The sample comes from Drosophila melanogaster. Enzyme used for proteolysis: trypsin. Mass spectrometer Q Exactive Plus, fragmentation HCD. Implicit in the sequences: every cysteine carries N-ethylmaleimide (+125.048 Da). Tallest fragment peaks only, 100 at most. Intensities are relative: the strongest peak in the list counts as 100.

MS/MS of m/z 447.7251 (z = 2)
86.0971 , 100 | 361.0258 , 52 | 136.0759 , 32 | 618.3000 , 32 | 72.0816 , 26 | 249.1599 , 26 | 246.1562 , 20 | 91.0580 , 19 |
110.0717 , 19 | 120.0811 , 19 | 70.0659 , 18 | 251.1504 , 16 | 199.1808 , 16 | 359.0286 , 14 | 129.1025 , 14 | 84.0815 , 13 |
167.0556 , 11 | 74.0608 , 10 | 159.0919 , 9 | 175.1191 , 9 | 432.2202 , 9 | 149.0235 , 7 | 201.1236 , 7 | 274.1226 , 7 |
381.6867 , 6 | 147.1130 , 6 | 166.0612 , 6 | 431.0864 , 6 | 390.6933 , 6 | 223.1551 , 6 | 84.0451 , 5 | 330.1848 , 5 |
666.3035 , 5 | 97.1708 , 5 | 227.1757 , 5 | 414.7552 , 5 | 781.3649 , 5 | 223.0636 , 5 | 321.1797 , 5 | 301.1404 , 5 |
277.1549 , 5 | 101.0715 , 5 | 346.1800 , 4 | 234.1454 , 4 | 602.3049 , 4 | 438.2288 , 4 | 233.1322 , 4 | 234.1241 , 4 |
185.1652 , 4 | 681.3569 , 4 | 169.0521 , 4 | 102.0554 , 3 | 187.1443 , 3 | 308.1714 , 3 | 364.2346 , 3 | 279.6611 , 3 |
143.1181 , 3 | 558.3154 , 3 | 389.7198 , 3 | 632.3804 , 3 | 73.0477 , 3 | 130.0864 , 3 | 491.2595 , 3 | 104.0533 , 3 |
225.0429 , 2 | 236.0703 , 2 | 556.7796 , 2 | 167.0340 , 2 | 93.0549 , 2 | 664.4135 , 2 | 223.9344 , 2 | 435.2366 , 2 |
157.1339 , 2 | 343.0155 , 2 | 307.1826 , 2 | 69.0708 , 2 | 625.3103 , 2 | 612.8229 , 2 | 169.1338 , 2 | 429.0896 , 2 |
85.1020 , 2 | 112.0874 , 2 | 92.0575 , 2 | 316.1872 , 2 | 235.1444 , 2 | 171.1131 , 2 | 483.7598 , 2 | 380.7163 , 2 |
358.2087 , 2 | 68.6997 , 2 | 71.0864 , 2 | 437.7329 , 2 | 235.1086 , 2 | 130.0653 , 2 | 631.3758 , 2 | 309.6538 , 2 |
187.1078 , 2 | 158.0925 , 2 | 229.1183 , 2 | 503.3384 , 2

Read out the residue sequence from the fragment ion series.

Converting the precursor at m/z 447.7251 (2+) to neutral mass gives 893.436 Da.

The y series is read from the C-terminus and starts from water plus a proton (19.018):
y1 175.1191: +156.1013 = R
y2 246.1562: +71.0371 = A
y? 432.2202: +186.0640 = a mass that would fit W, or A + D, or E + G
y? 618.3000: +186.0798 = W
y? 781.3649: +163.0649 = Y
Whole peptide (MH+) minus the last y ion: 113.08 = L/I

That gives LYW[gap 186.0640]AR; these steps do not settle the rest. Any L could be I.

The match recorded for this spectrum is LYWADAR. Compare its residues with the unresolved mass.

186.0640 = AD (calculated 186.064)
Total: 893.440 Da calculated, 893.436 Da from the precursor.

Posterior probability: 95%
Interpreted peaks: 86.0971 (imm. L/I) | 112.0874 (imm. R-NH3) | 136.0759 (imm. Y) | 158.0925 (y1-NH3+) | 159.0919 (imm. W) | 175.1191 (y1+) | 246.1562 (y2+) | 249.1599 (a2+) | 277.1549 (b2+) | 301.1404 (y5-NH3++) | 309.6538 (y5++) | 432.2202 (y4+) | 435.2366 (a3+) | 618.3000 (y5+) | 781.3649 (y6+)